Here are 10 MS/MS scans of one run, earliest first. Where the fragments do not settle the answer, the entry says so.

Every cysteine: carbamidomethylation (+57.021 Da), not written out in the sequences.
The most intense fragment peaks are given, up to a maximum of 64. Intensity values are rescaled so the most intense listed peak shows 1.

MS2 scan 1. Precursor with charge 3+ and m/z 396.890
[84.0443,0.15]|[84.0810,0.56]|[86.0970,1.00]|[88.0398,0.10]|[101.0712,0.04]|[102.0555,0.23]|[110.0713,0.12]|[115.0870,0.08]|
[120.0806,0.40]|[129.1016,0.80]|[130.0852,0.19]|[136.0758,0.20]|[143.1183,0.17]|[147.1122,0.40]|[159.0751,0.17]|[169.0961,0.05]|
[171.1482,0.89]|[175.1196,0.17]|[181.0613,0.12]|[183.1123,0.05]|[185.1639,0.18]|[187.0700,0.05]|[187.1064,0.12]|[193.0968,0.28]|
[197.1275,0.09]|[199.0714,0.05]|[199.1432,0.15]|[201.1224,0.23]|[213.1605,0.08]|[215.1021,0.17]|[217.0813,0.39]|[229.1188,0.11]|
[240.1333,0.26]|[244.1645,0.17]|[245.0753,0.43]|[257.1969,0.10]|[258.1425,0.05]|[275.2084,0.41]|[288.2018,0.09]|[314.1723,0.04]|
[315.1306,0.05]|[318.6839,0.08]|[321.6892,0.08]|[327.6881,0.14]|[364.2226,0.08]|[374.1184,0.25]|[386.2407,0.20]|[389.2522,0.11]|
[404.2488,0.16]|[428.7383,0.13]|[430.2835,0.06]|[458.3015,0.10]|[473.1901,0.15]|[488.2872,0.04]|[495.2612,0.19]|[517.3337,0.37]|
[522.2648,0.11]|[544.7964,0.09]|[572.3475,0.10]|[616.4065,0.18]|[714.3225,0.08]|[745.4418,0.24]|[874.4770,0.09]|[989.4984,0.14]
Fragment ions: 147.1122 [y1]; 275.2084 [y2]; 404.2488 [y3]; 517.3337 [y4]; 616.4065 [y5]; 745.4418 [y6]; 874.4770 [y7]; 989.4984 [y8]; 495.2612 [y8(2+)]; 544.7964 [y9(2+)]; 199.1432 [b2]; 314.1723 [b3]; 129.1016 [y1-H2O]; 130.0852 [y1-NH3]; 257.1969 [y2-H2O]; 386.2407 [y3-H2O]; 364.2226 [y6-H2O(2+)]; 428.7383 [y7-H2O(2+)]; 171.1482 [a2]; 374.1184 [internal DEE]; 473.1901 [internal VDEE]; 84.0443 [imm. E-H2O]; 84.0810 [imm. K-NH3]; 86.0970 [imm. L/I]; 88.0398 [imm. D]; 102.0555 [imm. E]
Interpretation: VVDEEVIEKK isolated at M+1 - 0.99
Calculated monoisotopic mass: 1186.6445 Da
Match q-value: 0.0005
From protein: ATP-dependent RNA helicase DBP3 (DBP3, P20447)
Protein positions: 13-22
Measured neutral mass: 1187.648 Da (M+1 peak)

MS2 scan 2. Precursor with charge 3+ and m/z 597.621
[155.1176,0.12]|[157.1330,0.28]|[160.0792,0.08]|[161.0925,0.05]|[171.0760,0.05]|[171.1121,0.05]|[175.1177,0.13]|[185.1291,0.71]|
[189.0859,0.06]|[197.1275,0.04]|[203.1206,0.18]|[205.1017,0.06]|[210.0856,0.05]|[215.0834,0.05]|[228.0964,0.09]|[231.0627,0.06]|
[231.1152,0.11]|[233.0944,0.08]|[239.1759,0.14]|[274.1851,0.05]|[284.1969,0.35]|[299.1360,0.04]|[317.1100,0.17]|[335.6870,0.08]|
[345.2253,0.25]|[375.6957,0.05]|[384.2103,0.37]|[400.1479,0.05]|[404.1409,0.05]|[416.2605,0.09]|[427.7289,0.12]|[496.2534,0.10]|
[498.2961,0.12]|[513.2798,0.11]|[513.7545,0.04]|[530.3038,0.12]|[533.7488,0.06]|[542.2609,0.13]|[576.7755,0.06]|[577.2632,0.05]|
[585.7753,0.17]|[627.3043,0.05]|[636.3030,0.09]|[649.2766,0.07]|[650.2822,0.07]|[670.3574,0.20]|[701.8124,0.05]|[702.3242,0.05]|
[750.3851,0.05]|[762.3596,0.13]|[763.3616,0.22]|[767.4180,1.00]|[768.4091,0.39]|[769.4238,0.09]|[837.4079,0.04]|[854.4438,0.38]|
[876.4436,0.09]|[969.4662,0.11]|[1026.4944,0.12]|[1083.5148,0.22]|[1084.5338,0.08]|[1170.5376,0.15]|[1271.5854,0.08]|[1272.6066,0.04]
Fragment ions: 969.4662 [y8]; 1026.4944 [y9]; 513.7545 [y9(2+)]; 1083.5148 [y10]; 542.2609 [y10(2+)]; 533.7488 [y10-NH3(2+)]; 197.1275 [b2-H2O]
Interpretation: ITQAMYGGLMSTRAQY - 0.40
Measured neutral mass: 1789.841 Da

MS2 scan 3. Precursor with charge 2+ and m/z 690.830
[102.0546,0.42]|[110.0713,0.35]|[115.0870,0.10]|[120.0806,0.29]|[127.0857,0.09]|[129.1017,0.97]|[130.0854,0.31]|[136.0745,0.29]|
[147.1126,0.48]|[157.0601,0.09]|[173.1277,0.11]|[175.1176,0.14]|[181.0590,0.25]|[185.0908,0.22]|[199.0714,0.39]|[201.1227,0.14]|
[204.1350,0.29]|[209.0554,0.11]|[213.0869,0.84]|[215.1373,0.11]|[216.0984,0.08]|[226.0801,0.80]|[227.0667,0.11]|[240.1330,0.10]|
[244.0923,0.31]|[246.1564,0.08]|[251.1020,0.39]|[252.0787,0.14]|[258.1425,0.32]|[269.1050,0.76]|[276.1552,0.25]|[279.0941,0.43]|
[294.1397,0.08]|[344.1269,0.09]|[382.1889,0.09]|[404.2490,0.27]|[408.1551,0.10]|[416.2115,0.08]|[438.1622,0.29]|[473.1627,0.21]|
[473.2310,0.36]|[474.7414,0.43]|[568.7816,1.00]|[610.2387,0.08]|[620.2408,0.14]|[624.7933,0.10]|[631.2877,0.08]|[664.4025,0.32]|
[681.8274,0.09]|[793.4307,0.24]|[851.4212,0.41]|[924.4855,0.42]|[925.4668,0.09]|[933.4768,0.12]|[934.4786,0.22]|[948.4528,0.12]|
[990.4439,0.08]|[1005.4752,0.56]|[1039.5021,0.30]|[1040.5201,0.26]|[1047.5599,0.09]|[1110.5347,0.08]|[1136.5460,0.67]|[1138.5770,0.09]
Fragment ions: 147.1126 [y1]; 276.1552 [y2]; 404.2490 [y3]; 664.4025 [y5]; 924.4855 [y7]; 1039.5021 [y8]; 568.7816 [y9(2+)]; 244.0923 [b2]; 129.1017 [y1-H2O]; 130.0854 [y1-NH3]; 258.1425 [y2-H2O]; 226.0801 [b2-H2O]; 227.0667 [b2-NH3]; 438.1622 [b4-H2O]; 102.0546 [a1]; 216.0984 [a2]; 185.0908 [internal PD-CO]; 213.0869 [internal PD]; 344.1269 [internal PDM]; 408.1551 [internal MEF]; 620.2408 [internal PDMEF]; 120.0806 [imm. F]
Interpretation: ENPDMEFLKEK isolated at M+1 - 0.99
Calculated monoisotopic mass: 1378.6439 Da
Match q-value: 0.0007
From protein: Nuclear migration protein NUM1 (NUM1, Q00402)
Measured neutral mass: 1379.645 Da (M+1 peak)

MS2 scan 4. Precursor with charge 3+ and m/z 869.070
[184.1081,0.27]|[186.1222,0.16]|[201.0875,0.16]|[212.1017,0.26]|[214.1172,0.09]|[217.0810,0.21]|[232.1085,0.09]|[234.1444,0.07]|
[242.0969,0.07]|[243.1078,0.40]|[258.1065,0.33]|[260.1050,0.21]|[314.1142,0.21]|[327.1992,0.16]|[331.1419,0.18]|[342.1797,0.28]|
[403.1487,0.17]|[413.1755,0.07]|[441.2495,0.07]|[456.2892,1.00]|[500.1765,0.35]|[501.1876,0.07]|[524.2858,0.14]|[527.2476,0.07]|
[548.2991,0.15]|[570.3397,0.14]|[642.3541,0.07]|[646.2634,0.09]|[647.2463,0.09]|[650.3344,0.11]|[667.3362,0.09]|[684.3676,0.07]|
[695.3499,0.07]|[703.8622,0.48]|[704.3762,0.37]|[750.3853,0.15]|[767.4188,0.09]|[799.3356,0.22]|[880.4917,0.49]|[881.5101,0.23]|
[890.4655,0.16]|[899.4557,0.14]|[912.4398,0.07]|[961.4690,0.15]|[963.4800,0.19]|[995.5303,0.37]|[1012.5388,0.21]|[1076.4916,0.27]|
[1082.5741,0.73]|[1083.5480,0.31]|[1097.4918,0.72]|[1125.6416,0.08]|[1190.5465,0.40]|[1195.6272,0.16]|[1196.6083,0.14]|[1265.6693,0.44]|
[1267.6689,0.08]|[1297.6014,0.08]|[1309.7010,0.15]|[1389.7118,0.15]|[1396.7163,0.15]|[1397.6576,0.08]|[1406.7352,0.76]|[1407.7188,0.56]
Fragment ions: 234.1444 [y2]; 548.2991 [y5]; 890.4655 [y8]; 1190.5465 [y11]; 217.0810 [b2]; 403.1487 [b4]; 799.3356 [b8]; 750.3853 [y14-H2O(2+)]
Interpretation: SEADPEGLSNSN(deam)IVNDADNINSISK isolated at M+1 - 0.30; alternatively SEADPEGLSNSNIVNDADNINSISK isolated at M+2 - 0.25; alternatively SEADPEGLSN(deam)SNIVNDADNINSISK isolated at M+1 - 0.20
Either deamidation, or the instrument picked a heavier isotope.
Measured neutral mass: 2604.188 Da (M+1 peak)

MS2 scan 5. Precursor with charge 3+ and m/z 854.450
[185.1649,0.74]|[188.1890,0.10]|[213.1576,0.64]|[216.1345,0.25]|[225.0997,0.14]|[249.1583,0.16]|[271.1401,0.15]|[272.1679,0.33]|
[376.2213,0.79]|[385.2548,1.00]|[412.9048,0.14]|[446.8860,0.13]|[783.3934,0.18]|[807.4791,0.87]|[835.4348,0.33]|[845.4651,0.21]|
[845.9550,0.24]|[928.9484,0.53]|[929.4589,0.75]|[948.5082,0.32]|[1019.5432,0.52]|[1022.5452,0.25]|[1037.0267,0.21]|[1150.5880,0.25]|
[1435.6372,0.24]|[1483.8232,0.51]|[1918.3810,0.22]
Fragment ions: 835.4348 [y7]; 948.5082 [y8]; 1019.5432 [y9]; 1150.5880 [y10]; 928.9484 [y16(2+)]; 783.3934 [y20(3+)]; 213.1576 [b2]; 376.2213 [b3]; 185.1649 [a2]; 216.1345 [internal SK]
Interpretation: LVYLSKPTWANHMAIFENQGLK isolated at M+1 - 0.85
Calculated monoisotopic mass: 2559.3308 Da
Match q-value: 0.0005
From protein: Aspartate aminotransferase, cytoplasmic (AAT2, P23542)
Protein positions: 127-148
Measured neutral mass: 2560.328 Da (M+1 peak)

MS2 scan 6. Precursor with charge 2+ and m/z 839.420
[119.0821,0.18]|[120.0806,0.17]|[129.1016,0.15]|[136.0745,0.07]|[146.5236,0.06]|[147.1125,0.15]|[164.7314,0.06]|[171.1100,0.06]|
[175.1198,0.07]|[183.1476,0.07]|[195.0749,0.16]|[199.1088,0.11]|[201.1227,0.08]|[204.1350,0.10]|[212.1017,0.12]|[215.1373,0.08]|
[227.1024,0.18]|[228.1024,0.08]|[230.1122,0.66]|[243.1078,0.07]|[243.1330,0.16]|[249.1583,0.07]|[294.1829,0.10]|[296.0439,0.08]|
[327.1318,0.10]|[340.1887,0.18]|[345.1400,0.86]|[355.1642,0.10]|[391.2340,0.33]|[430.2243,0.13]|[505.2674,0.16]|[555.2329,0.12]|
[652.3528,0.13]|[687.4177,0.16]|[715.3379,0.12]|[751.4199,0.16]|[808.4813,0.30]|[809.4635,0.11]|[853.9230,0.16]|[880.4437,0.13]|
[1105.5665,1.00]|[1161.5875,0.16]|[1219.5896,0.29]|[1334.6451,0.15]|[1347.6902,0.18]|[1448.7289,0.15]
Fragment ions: 147.1125 [y1]; 294.1829 [y2]; 391.2340 [y3]; 505.2674 [y4]; 652.3528 [y5]; 751.4199 [y6]; 880.4437 [y7]; 1105.5665 [y9]; 1219.5896 [y10]; 230.1122 [b2]; 345.1400 [b3]; 129.1016 [y1-H2O]; 212.1017 [b2-H2O]; 327.1318 [b3-H2O]; 555.2329 [b5-NH3]; 715.3379 [internal PQEVFN]; 120.0806 [imm. F]
Interpretation: TQDINPQEVFNPFK isolated at M+1 - 0.99
Calculated monoisotopic mass: 1675.8206 Da
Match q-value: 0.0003
From protein: Trafficking protein particle complex II-specific subunit 120 (TRS120, Q04183)
Protein positions: 690-703
Measured neutral mass: 1676.825 Da (M+1 peak)

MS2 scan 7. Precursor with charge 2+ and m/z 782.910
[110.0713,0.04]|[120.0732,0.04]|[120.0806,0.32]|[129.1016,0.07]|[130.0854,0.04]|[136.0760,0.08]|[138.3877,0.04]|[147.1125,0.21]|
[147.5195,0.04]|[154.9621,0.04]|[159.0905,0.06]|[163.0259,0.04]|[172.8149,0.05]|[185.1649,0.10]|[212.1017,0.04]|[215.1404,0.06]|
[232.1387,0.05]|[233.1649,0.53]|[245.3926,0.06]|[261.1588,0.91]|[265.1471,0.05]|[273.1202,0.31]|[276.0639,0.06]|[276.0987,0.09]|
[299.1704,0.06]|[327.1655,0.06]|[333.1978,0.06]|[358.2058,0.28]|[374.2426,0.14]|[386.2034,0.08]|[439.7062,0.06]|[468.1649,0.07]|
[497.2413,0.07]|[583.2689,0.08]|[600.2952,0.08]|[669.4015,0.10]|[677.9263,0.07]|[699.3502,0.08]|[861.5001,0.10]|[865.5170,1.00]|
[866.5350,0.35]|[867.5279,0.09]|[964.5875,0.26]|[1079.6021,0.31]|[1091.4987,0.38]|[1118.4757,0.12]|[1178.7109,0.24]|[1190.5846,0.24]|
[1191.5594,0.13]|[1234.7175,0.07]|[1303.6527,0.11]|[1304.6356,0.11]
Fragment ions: 147.1125 [y1]; 1091.4987 [y9]; 1303.6527 [y11]; 261.1588 [b2]; 374.2426 [b3]; 129.1016 [y1-H2O]; 130.0854 [y1-NH3]; 233.1649 [a2]; 120.0806 [imm. F]
Interpretation: IFLVCDQELDAIK isolated at M+1 - 0.85
Calculated monoisotopic mass: 1562.8014 Da
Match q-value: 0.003
From protein: Bud site selection protein 7 (BUD7, Q08754)
Protein positions: 336-348
Measured neutral mass: 1563.805 Da (M+1 peak)

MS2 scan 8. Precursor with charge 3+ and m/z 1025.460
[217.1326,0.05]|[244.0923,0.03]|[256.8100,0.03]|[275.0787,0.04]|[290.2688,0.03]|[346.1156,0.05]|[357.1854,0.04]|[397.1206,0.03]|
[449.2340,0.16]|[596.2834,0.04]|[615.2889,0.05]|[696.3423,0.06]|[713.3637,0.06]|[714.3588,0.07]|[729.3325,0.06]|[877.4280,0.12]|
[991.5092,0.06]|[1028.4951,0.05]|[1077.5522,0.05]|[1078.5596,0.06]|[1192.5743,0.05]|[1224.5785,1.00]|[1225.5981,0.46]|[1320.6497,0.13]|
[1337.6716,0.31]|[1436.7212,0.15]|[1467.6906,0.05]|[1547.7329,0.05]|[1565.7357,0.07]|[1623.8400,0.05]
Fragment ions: 449.2340 [y4]; 877.4280 [y8]; 1077.5522 [y10]; 1192.5743 [y11]; 1320.6497 [y13]; 1467.6906 [y14]; 275.0787 [b2]; 346.1156 [b3]; 1547.7329 [y15-NH3]; 244.0923 [internal GAD]; 1078.5596 [y10+i]
Interpretation: CNAFSSNPFGGANANPFGADSINSNISQSK isolated at M+1 - 0.70; alternatively CNAFSSNPFGGAN(deam)ANPFGADSINSNISQSK - 0.05; alternatively CNAFSSN(deam)PFGGANANPFGADSINSNISQSK - 0.05; alternatively CNAFSSNPFGGANAN(deam)PFGADSINSNISQSK - 0.05
Either deamidation, or the instrument picked a heavier isotope.
From protein: 20S rRNA accumulation protein 4 (TSR4, P25040)
Protein positions: 171-200
Measured neutral mass: 3073.358 Da (M+1 peak)

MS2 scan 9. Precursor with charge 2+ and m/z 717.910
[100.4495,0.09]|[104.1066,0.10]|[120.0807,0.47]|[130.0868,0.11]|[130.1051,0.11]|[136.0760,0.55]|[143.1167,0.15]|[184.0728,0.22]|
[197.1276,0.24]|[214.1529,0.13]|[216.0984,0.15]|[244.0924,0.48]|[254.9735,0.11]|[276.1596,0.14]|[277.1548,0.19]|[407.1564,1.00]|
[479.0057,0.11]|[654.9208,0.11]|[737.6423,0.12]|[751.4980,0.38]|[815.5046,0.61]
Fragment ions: 815.5046 [y7]; 244.0924 [b2]; 407.1564 [b3]; 130.0868 [y1-NH3]; 216.0984 [a2]; 197.1276 [internal VP]; 277.1548 [internal YL]; 136.0760 [imm. Y]
Interpretation: NEYLVPVVM(ox)ILK isolated at M+1 - 0.50; alternatively NEYLVP(ox)VVMILK isolated at M+1 - 0.05
Positional isomers that this scan does not fully resolve.
Measured neutral mass: 1433.805 Da (M+1 peak)

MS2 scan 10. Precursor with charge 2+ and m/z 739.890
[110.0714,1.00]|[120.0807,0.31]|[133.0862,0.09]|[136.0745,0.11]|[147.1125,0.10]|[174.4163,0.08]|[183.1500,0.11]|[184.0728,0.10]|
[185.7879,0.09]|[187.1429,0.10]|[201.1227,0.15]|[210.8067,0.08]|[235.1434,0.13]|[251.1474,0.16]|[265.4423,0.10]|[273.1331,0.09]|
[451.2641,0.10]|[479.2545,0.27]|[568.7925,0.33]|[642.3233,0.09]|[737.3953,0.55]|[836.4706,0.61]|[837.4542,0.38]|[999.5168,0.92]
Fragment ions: 737.3953 [y7]; 836.4706 [y8]; 999.5168 [y9]; 568.7925 [y10(2+)]; 479.2545 [b4]; 642.3233 [b5]; 201.1227 [a2]; 451.2641 [a4]; 251.1474 [internal LH]; 110.0714 [imm. H]; 120.0807 [imm. F]; 136.0745 [imm. Y]
Interpretation: DLLHYVSSVAFAR isolated at M+1 - 0.85
Calculated monoisotopic mass: 1476.7725 Da
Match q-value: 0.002
From protein: Xylulose kinase (XKS1, P42826)
Protein positions: 133-145
Measured neutral mass: 1477.765 Da (M+1 peak)

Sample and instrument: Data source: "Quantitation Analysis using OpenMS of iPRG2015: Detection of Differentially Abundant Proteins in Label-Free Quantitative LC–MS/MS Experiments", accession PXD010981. The sample under study is from Saccharomyces cerevisiae. Sample conditions: strain: S288c (ATCC 204508); material: tryptic digest of whole cells with spiked-in protein digests; spike-in mixture: sample 1. For digestion, trypsin was used. Instrument: Q Exactive (fragmentation by HCD).